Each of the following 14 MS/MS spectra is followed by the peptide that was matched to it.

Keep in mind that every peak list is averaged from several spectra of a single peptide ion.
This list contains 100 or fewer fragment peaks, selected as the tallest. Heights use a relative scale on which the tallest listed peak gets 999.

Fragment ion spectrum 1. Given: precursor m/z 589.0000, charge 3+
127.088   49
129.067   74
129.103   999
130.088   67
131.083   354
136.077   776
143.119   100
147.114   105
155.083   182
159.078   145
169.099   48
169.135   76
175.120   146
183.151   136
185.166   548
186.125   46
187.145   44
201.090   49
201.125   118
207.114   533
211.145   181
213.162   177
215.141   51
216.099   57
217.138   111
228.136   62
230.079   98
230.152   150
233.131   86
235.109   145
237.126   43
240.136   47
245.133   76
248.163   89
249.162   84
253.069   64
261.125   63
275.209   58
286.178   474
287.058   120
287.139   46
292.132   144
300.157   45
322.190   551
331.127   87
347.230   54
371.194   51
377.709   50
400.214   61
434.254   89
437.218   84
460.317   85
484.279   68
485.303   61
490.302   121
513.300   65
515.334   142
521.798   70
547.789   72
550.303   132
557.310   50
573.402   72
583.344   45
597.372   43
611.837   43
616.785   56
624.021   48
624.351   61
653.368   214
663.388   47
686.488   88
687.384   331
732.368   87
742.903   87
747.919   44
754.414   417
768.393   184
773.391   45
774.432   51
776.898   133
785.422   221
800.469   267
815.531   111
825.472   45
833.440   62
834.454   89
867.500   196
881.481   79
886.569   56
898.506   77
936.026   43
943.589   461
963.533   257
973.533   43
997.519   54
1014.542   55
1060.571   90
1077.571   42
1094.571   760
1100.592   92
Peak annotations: 147.114 -> y1 | 275.209 -> y2 | 490.302 -> y4 | 653.368 -> y5 | 754.414 -> y6 | 377.709 -> y6 2+ | 867.500 -> y7 | 434.254 -> y7 2+ | 557.310 -> b5 | 785.422 -> b7 | 898.506 -> b8 | 129.103 -> y1-H2O | 130.088 -> y1-NH3 | 211.145 -> b2-NH3 | 768.393 -> b7-NH3 | 881.481 -> b8-NH3 | 300.157 -> internal-ALD | 136.077 -> Y immonium
Best candidate: KVS[Carbamyl]QALDILTYTNKK
ID confidence: 99%
Also possible: none
Calculated mass: 1763.9781 Da
Order not shown by the fragments: K1-A5, L6-D7, T12-N13

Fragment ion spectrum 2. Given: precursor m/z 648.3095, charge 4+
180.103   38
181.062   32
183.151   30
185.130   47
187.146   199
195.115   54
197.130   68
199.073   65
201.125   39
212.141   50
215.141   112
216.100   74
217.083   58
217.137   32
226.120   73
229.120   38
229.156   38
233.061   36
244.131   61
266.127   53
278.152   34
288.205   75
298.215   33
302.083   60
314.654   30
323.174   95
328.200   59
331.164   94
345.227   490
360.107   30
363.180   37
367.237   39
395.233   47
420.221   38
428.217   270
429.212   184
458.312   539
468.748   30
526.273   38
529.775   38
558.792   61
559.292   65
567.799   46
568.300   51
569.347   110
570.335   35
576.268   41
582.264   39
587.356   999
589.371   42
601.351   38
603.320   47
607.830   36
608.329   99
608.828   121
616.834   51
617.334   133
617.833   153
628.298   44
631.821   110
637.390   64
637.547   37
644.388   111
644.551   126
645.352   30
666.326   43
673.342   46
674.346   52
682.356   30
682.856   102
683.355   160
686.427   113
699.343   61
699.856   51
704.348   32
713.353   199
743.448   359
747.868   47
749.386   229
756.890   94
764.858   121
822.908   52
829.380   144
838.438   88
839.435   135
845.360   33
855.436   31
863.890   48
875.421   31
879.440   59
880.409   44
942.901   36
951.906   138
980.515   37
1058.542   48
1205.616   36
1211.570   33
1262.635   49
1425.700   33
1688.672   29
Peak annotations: 288.205 -> y2 | 345.227 -> y3 | 458.312 -> y4 | 587.356 -> y5 | 686.427 -> y6 | 743.448 -> y7 | 215.141 -> b2 | 1058.542 -> b9 | 529.775 -> b9 2+ | 1205.616 -> b10 | 1262.635 -> b11 | 631.821 -> b11 2+ | 1425.700 -> b12 | 713.353 -> b12 2+ | 764.858 -> b13 2+ | 829.380 -> b14 2+ | 582.264 -> b15 3+ | 328.200 -> y3-NH3 | 569.347 -> y5-H2O | 570.335 -> y5-NH3 | 197.130 -> b2-H2O | 704.348 -> b12-H2O 2+ | 863.890 -> b15-H2O 2+ | 187.146 -> a2 | 199.073 -> internal-ES-H2O | 201.125 -> internal-VE-CO | 217.083 -> internal-ES | 229.120 -> internal-VE | 233.061 -> internal-CE | 360.107 -> internal-DED
Best candidate: TLKKVEDEDFGYCESCGVEIGIR
ID confidence: 99%
Also possible: none
Calculated mass: 2589.2091 Da
Order not shown by the fragments: T1-L2, K3-D9, I22-R23

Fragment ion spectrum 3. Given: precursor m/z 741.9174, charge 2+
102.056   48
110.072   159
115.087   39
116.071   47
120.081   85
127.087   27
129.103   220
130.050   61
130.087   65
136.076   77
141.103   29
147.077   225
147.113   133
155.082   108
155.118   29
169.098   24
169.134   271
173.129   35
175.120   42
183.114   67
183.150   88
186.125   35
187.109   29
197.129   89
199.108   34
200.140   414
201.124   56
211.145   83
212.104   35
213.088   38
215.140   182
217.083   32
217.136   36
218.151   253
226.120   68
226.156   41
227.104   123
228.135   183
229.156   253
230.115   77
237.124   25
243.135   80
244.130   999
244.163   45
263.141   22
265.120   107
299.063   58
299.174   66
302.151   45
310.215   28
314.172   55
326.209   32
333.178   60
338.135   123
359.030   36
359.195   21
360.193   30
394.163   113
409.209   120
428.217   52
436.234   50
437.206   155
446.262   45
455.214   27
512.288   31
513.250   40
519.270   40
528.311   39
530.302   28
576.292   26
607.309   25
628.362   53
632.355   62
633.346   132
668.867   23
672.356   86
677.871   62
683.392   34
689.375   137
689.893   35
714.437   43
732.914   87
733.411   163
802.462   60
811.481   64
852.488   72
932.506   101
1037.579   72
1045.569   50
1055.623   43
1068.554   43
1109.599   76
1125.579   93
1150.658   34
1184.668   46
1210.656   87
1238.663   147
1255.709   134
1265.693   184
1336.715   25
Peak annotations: 147.113 -> y1 | 218.151 -> y2 | 333.178 -> y3 | 446.262 -> y4 | 672.356 -> y6 | 1055.623 -> y9 | 528.311 -> y9 2+ | 1184.668 -> y10 | 1255.709 -> y11 | 628.362 -> y11 2+ | 228.135 -> b2 | 299.174 -> b3 | 428.217 -> b4 | 683.392 -> b6 | 811.481 -> b7 | 1037.579 -> b9 | 1150.658 -> b10 | 1265.693 -> b11 | 633.346 -> b11 2+ | 1336.715 -> b12 | 668.867 -> b12 2+ | 129.103 -> y1-H2O | 130.087 -> y1-NH3 | 201.124 -> y2-NH3 | 1238.663 -> y11-NH3 | 200.140 -> a2 | 732.914 -> prec-H2O 2+ | 733.411 -> prec-NH3 2+ | 314.172 -> internal-IAE | 455.214 -> internal-PELD | 102.056 -> E immonium
Best candidate: NIAEVRKPELDAK
ID confidence: 99%
Also possible: none
Calculated mass: 1481.8202 Da
Order not shown by the fragments: N1-I2, V5-R6, P8-E9

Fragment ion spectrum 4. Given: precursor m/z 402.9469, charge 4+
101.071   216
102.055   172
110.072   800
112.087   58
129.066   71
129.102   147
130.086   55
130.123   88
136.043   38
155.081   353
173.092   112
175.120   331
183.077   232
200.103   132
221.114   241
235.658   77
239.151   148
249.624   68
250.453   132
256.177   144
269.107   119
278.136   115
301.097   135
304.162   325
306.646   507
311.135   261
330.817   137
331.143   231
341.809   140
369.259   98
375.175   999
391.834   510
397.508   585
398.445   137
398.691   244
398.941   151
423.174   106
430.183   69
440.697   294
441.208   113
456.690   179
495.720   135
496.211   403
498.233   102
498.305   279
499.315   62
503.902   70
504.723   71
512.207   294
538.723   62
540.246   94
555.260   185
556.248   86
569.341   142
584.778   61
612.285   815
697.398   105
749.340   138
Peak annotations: 175.120 -> y1 | 304.162 -> y2 | 221.114 -> y3 2+ | 498.233 -> y4 | 249.624 -> y4 2+ | 555.260 -> y5 | 278.136 -> y5 2+ | 612.285 -> y6 | 306.646 -> y6 2+ | 749.340 -> y7 | 375.175 -> y7 2+ | 250.453 -> y7 3+ | 456.690 -> y8 2+ | 503.902 -> y13 3+ | 256.177 -> b2 | 369.259 -> b3 | 498.305 -> b4 | 569.341 -> b5 | 697.398 -> b6 | 584.778 -> b11 2+ | 512.207 -> y9-NH3 2+ | 239.151 -> b2-NH3 | 398.445 -> prec-H2O 4+ | 398.691 -> prec-NH3 4+ | 200.103 -> internal-AQ | 301.097 -> internal-M[Dioxidation]H | 101.071 -> Q immonium | 102.055 -> E immonium | 110.072 -> H immonium | 112.087 -> R-NH3 immonium | 398.941 -> prec-NH3 4+ isotope | 499.315 -> b4 isotope
Best candidate: VRIEAQM[Dioxidation]HGGGHER
ID confidence: 99%
Also possible: none
Calculated mass: 1607.7587 Da
Order not shown by the fragments: none

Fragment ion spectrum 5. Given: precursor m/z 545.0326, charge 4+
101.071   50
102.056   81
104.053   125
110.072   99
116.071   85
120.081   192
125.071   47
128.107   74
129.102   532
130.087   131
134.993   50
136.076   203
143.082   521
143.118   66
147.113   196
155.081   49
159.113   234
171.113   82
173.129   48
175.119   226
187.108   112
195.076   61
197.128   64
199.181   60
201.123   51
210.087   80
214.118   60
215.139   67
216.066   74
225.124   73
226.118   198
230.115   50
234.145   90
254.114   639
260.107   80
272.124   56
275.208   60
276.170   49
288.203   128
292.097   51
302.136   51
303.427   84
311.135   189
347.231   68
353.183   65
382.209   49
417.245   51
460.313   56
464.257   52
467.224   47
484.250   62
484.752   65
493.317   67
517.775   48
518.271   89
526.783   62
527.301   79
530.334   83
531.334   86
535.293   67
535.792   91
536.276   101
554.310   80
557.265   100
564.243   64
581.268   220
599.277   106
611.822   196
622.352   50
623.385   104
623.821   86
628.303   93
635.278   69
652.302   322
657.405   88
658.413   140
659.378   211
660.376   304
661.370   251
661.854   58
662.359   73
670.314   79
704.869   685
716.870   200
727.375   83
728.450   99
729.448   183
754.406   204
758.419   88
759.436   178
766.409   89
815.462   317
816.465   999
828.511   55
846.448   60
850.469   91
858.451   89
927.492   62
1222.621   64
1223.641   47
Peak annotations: 147.113 -> y1 | 275.208 -> y2 | 493.317 -> y4 | 622.352 -> y5 | 850.469 -> y7 | 554.310 -> y9 2+ | 1222.621 -> y10 | 611.822 -> y10 2+ | 704.869 -> y12 2+ | 754.406 -> y13 2+ | 272.124 -> b2 | 599.277 -> b5 | 670.314 -> b6 | 129.102 -> y1-H2O | 130.087 -> y1-NH3 | 254.114 -> b2-H2O | 353.183 -> b3-H2O | 467.224 -> b4-H2O | 581.268 -> b5-H2O | 652.302 -> b6-H2O | 116.071 -> a1 | 302.136 -> internal-SVD | 101.071 -> Q immonium | 102.056 -> E immonium | 120.081 -> F immonium | 1223.641 -> y10 isotope
Best candidate: [Acetyl]-TQVNNAVSVDEKDIEAFKK
ID confidence: 99%
Also possible: none
Calculated mass: 2176.1012 Da
Order not shown by the fragments: T1-Q2, V3-N5, S8-V9, E11-K12, D13-I14, A16-F17

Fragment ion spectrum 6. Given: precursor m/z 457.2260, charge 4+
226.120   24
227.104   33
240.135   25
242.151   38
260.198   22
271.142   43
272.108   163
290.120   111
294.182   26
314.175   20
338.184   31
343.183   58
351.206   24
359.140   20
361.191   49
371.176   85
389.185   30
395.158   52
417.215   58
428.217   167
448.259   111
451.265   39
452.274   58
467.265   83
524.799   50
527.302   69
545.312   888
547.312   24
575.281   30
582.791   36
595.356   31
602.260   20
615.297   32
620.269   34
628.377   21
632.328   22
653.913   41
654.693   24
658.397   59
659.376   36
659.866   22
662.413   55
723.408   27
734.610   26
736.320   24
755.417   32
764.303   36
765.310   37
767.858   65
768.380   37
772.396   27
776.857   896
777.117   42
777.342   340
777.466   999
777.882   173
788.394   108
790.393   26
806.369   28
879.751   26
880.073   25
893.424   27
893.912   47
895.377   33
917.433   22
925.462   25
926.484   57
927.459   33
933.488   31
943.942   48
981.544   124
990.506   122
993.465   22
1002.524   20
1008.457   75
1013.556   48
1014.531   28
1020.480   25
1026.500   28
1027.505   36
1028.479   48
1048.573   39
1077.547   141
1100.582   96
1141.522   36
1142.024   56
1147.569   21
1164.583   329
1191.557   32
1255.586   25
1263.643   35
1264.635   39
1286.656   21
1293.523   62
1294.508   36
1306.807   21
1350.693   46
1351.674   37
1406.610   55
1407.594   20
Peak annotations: 294.182 -> y2 | 351.206 -> y3 | 448.259 -> y4 | 545.312 -> y5 | 658.397 -> y6 | 933.488 -> y8 | 990.506 -> y9 | 1077.547 -> y10 | 1164.583 -> y11 | 582.791 -> y11 2+ | 1263.643 -> y12 | 632.328 -> y12 2+ | 1350.693 -> y13 | 893.424 -> b9 | 1013.556 -> y10-CH4SO | 1100.582 -> y11-CH4SO | 1147.569 -> y11-NH3 | 240.135 -> b2-H2O | 772.396 -> b8-CH4SO | 389.185 -> internal-M[Oxidation]QL | 1264.635 -> y12 isotope | 1351.674 -> y13 isotope
Best candidate: EKM[Oxidation]ASVSSGM[Oxidation]QLPPGFK
ID confidence: 99%
Also possible: none
Calculated mass: 1824.8750 Da
Order not shown by the fragments: E1-A4, M10-Q11, F16-K17

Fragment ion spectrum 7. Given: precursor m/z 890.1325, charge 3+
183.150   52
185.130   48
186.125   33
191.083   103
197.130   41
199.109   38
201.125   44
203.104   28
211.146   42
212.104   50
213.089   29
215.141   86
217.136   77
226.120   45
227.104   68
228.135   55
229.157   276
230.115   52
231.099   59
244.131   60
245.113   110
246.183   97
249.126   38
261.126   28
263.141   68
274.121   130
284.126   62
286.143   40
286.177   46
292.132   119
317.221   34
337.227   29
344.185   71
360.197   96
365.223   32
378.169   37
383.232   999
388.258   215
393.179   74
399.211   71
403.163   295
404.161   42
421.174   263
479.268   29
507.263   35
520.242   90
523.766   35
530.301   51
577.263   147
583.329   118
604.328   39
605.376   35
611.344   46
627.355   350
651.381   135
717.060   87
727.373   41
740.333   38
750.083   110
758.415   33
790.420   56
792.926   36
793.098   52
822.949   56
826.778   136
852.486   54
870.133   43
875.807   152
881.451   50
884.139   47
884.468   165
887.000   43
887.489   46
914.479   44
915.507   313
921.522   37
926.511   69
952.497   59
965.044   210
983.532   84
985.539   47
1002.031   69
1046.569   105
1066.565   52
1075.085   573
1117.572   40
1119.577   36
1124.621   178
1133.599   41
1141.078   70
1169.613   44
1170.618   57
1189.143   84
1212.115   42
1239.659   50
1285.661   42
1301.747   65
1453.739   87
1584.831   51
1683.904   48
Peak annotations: 246.183 -> y2 | 317.221 -> y3 | 388.258 -> y4 | 604.328 -> y6 | 1301.747 -> y12 | 651.381 -> y12 2+ | 822.949 -> y15 2+ | 887.000 -> y16 2+ | 915.507 -> y17 2+ | 965.044 -> y18 2+ | 1046.569 -> y19 2+ | 1075.085 -> y20 2+ | 1124.621 -> y21 2+ | 750.083 -> y21 3+ | 1189.143 -> y22 2+ | 793.098 -> y22 3+ | 1239.659 -> y23 2+ | 826.778 -> y23 3+ | 191.083 -> b1 | 292.132 -> b2 | 421.174 -> b3 | 520.242 -> b4 | 577.263 -> b5 | 740.333 -> b6 | 1141.078 -> b20 2+ | 1212.115 -> b22 2+ | 229.157 -> y2-NH3 | 1066.565 -> y20-NH3 2+ | 274.121 -> b2-H2O | 403.163 -> b3-H2O | 393.179 -> a3 | 884.139 -> prec-H2O 3+ | 884.468 -> prec-NH3 3+ | 186.125 -> internal-GK | 197.130 -> internal-LT-H2O | 201.125 -> internal-SI | 203.104 -> internal-TE-CO | 213.089 -> internal-TE-H2O | 215.141 -> internal-LT | 231.099 -> internal-TE | 263.141 -> internal-YV | 286.143 -> internal-EVG | 404.161 -> b3-H2O isotope | 887.489 -> y16 2+ isotope
Best candidate: [Carbamyl]-FTEVGYVGKEVDSIIRDLTDAAVK
ID confidence: 99%
Also possible: none
Calculated mass: 2667.3756 Da
Order not shown by the fragments: E10-D12, S13-L18, T19-D20, V23-K24

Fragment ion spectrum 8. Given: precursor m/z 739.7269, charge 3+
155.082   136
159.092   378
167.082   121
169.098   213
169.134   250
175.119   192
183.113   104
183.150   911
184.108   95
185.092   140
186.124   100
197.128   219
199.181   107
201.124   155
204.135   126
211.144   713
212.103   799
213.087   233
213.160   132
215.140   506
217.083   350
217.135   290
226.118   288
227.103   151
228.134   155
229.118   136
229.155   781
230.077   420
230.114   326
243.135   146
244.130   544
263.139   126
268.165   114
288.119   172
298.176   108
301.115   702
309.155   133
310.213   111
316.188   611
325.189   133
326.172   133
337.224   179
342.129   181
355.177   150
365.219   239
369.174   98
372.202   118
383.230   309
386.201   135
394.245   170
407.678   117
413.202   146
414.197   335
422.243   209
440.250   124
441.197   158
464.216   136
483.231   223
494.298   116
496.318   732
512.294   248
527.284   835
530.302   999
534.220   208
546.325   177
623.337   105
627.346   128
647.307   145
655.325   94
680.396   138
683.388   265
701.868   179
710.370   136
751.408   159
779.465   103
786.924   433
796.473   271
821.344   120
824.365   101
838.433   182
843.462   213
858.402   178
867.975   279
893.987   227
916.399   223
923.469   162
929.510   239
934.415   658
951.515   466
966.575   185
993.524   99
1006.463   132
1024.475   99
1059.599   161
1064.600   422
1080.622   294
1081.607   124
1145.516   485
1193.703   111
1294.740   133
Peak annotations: 204.135 -> y2 | 546.325 -> y5 | 683.388 -> y6 | 796.473 -> y7 | 966.575 -> y9 | 1080.622 -> y10 | 1193.703 -> y11 | 1294.740 -> y12 | 867.975 -> y16 2+ | 169.098 -> b2 | 355.177 -> b3 | 483.231 -> b4 | 824.365 -> b7 | 1024.475 -> b9 | 186.124 -> y2-H2O | 1006.463 -> b9-H2O | 159.092 -> W immonium | 1081.607 -> y10 isotope
Best candidate: APWQPDEVTLNGIIHTQLGK
ID confidence: 99%
Also possible: none
Calculated mass: 2216.1590 Da
Order not shown by the fragments: A1-P2, P5-E7, G12-I13, T16-L18, G19-K20

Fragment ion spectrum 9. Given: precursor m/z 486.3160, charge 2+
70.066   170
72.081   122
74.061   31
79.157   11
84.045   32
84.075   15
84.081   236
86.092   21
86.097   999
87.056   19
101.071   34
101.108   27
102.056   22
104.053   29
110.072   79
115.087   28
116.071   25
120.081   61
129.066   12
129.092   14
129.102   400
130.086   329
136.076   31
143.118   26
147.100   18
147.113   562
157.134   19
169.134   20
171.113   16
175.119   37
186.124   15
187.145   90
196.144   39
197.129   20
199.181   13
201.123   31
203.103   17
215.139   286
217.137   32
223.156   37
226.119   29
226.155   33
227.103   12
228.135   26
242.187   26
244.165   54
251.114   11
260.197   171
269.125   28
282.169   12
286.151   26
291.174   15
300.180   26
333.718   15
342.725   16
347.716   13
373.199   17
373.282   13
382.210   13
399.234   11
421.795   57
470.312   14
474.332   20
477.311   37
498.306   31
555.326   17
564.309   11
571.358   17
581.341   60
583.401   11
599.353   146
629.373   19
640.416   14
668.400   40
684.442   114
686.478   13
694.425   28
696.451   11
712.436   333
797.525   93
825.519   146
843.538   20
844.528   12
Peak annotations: 147.113 -> y1 | 260.197 -> y2 | 373.282 -> y3 | 474.332 -> y4 | 686.478 -> y6 | 421.795 -> y7 2+ | 286.151 -> b2 | 399.234 -> b3 | 498.306 -> b4 | 599.353 -> b5 | 300.180 -> b5 2+ | 712.436 -> b6 | 825.519 -> b7 | 129.102 -> y1-H2O | 130.086 -> y1-NH3 | 242.187 -> y2-H2O | 269.125 -> b2-NH3 | 382.210 -> b3-NH3 | 581.341 -> b5-H2O | 291.174 -> b5-H2O 2+ | 694.425 -> b6-H2O | 347.716 -> b6-H2O 2+ | 102.056 -> a1 | 470.312 -> a4 | 571.358 -> a5 | 684.442 -> a6 | 797.525 -> a7 | 477.311 -> prec-H2O 2+ | 187.145 -> internal-TL-CO | 197.129 -> internal-TL-H2O | 201.123 -> internal-VT | 215.139 -> internal-TL | 72.081 -> V immonium | 74.061 -> T immonium | 84.045 -> E-H2O immonium | 84.081 -> K-NH3 immonium | 86.097 -> L/I immonium | 101.108 -> K immonium
Best candidate: ERIVTLLK
ID confidence: 99%
Also possible: none
Calculated mass: 970.6175 Da
Order not shown by the fragments: none

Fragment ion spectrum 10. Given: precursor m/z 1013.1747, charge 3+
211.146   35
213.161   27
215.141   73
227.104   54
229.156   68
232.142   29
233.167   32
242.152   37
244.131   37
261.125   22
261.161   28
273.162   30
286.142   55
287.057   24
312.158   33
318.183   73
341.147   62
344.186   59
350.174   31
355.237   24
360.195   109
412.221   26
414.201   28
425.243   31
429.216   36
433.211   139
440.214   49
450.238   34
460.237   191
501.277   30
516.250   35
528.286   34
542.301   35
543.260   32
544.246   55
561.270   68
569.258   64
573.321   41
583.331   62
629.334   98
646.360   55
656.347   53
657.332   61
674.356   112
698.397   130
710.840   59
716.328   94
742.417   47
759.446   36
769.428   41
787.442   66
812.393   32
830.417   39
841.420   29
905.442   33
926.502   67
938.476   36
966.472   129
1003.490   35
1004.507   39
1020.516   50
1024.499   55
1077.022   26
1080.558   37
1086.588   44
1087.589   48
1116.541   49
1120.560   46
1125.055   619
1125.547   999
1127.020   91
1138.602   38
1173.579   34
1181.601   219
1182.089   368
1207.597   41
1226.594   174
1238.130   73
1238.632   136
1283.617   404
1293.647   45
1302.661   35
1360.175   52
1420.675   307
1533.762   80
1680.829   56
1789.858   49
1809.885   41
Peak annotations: 232.142 -> y2 | 460.237 -> y4 | 573.321 -> y5 | 318.183 -> b3 | 433.211 -> b4 | 561.270 -> b5 | 674.356 -> b6 | 787.442 -> b7 | 1173.579 -> y22-H2O 2+ | 543.260 -> b5-H2O | 544.246 -> b5-NH3 | 656.347 -> b6-H2O | 657.332 -> b6-NH3 | 769.428 -> b7-H2O | 646.360 -> a6 | 759.446 -> a7
Best candidate: FGLDQLLPENVEFIHGPGCPVCVLPMGR
ID confidence: 90%
Also possible: none
Calculated mass: 3036.5024 Da
Order not shown by the fragments: F1-L3, P8-V23, P25-M26, G27-R28

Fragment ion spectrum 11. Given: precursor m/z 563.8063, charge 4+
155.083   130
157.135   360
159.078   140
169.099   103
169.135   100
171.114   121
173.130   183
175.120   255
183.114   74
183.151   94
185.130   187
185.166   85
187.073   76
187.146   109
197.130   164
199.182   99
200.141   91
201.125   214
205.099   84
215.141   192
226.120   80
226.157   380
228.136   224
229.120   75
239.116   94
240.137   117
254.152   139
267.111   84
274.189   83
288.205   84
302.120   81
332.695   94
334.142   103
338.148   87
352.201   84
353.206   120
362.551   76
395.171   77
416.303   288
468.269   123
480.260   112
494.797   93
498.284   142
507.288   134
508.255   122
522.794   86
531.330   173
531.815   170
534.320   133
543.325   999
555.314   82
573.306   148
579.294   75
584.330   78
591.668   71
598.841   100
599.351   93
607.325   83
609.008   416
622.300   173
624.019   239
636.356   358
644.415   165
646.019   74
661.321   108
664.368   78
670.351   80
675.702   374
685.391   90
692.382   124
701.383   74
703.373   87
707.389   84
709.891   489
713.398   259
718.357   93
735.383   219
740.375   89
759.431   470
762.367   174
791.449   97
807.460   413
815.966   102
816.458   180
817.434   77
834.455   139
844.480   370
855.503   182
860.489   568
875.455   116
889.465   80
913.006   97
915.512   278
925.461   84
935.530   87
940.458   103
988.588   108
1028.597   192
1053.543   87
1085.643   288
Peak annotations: 175.120 -> y1 | 288.205 -> y2 | 416.303 -> y3 | 531.330 -> y4 | 644.415 -> y5 | 860.489 -> y7 | 988.588 -> y8 | 494.797 -> y8 2+ | 1085.643 -> y9 | 543.325 -> y9 2+ | 362.551 -> y9 3+ | 636.356 -> y11 2+ | 709.891 -> y12 2+ | 815.966 -> y14 2+ | 844.480 -> y15 2+ | 913.006 -> y16 2+ | 609.008 -> y16 3+ | 675.702 -> y18 3+ | 713.398 -> y19 3+ | 228.136 -> b2 | 622.300 -> b6 | 735.383 -> b7 | 834.455 -> b8 | 534.320 -> y9-H2O 2+ | 598.841 -> y10-H2O 2+ | 701.383 -> y12-NH3 2+ | 807.460 -> y14-NH3 2+ | 200.141 -> a2 | 707.389 -> a7 | 157.135 -> internal-LA-CO | 159.078 -> internal-GE-CO | 171.114 -> internal-GI | 185.130 -> internal-LA | 187.073 -> internal-GE | 201.125 -> internal-DI-CO | 205.099 -> internal-FG | 226.157 -> internal-PK | 229.120 -> internal-DI | 239.116 -> internal-EH-CO | 267.111 -> internal-EH | 334.142 -> internal-FGE | 338.148 -> internal-AEH | 395.171 -> internal-AEHG | 555.314 -> internal-PKTDI | 670.351 -> internal-PKTDID | 599.351 -> y10-H2O 2+ isotope | 816.458 -> y14 2+ isotope
Best candidate: [Carbamyl]-ALAEHGIVFGEPKTDIDKIR
ID confidence: 99%
Also possible: none
Calculated mass: 2251.1961 Da
Order not shown by the fragments: A3-E4, G10-E11, T14-D15

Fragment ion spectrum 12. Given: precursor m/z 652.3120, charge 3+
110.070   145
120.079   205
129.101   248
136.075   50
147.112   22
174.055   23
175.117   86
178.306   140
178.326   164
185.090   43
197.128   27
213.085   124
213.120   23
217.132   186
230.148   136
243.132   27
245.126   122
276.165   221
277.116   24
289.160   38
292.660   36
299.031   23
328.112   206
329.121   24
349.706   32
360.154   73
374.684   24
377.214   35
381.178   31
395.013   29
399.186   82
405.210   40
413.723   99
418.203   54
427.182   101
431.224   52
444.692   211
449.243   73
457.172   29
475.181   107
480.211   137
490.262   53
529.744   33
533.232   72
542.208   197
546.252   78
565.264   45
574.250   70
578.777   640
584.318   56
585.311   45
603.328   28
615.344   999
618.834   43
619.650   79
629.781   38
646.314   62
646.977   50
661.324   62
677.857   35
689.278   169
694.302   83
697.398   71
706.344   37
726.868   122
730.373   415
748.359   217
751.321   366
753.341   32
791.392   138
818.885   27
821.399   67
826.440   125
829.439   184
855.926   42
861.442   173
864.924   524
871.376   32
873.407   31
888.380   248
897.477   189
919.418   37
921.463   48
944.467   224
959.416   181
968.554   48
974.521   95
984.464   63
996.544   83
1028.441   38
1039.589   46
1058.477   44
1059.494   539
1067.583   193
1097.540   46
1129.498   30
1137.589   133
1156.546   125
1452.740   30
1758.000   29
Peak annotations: 175.117 -> y1 | 289.160 -> y3 | 418.203 -> y4 | 533.232 -> y5 | 661.324 -> y6 | 748.359 -> y7 | 374.684 -> y7 2+ | 861.442 -> y8 | 431.224 -> y8 2+ | 974.521 -> y9 | 1137.589 -> y10 | 618.834 -> y11 2+ | 1452.740 -> y13 | 726.868 -> y13 2+ | 791.392 -> y14 2+ | 646.314 -> prec-H2O 3+ | 120.079 -> F immonium | 136.075 -> Y immonium
Best candidate: [Biotin]-FESEVYILSKDEGGR
ID confidence: 99%
Also possible: none
Calculated mass: 1953.9142 Da
Order not shown by the fragments: S3-E4

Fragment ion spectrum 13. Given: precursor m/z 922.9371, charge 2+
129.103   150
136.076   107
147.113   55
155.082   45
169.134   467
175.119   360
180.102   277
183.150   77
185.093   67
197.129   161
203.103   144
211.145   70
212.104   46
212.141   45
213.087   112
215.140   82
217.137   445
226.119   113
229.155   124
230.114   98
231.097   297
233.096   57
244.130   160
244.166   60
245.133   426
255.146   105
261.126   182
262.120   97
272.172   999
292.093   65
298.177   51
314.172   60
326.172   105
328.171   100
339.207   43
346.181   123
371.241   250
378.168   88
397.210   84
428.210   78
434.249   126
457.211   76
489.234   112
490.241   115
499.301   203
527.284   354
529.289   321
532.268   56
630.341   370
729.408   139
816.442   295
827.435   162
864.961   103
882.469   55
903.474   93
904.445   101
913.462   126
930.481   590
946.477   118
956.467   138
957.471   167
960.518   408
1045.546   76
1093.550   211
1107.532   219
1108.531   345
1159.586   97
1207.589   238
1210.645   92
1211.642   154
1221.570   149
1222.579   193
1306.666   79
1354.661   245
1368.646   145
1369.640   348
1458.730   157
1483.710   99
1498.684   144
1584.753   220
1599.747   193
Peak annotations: 175.119 -> y1 | 272.172 -> y2 | 371.241 -> y3 | 499.301 -> y4 | 630.341 -> y5 | 729.408 -> y6 | 816.442 -> y7 | 930.481 -> y8 | 1093.550 -> y9 | 1207.589 -> y10 | 1354.661 -> y11 | 245.133 -> b2 | 346.181 -> b3 | 255.146 -> y2-NH3 | 913.462 -> y8-NH3 | 328.171 -> b3-H2O | 217.137 -> a2 | 136.076 -> Y immonium
Best candidate: LMTE[Oxidation]FNYNSVMQVPR
ID confidence: 99%
Also possible: none
Calculated mass: 1843.8597 Da
Order not shown by the fragments: L1-M2

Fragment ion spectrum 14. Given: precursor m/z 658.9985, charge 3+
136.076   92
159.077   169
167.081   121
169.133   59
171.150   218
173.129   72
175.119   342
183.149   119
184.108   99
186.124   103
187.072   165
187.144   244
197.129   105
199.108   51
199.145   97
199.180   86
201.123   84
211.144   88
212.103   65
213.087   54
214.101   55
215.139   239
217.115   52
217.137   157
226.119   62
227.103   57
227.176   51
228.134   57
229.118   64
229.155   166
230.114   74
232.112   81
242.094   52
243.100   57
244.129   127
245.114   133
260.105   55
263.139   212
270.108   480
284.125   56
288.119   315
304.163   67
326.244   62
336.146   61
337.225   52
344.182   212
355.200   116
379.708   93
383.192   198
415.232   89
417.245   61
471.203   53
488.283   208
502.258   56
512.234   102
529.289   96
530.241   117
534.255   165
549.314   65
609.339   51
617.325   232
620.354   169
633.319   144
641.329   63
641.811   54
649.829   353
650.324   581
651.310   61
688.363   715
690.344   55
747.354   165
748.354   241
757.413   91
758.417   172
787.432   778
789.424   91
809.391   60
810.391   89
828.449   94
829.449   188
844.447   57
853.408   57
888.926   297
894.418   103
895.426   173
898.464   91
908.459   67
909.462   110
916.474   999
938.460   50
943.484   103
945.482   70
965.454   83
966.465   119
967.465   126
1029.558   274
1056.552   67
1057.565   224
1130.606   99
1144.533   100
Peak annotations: 175.119 -> y1 | 534.255 -> y4 | 633.319 -> y5 | 748.354 -> y6 | 853.408 -> y14 2+ | 888.926 -> y15 2+ | 938.460 -> y16 2+ | 199.145 -> b2 | 171.150 -> a2
Best candidate: VVAEIERDMALDVPMMR
ID confidence: 90%
Also possible: none
Calculated mass: 1973.9737 Da
Order not shown by the fragments: E4-L11, P14-M16

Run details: Organism(s): Escherichia coli. For these spectra the fragmentation method was HCD.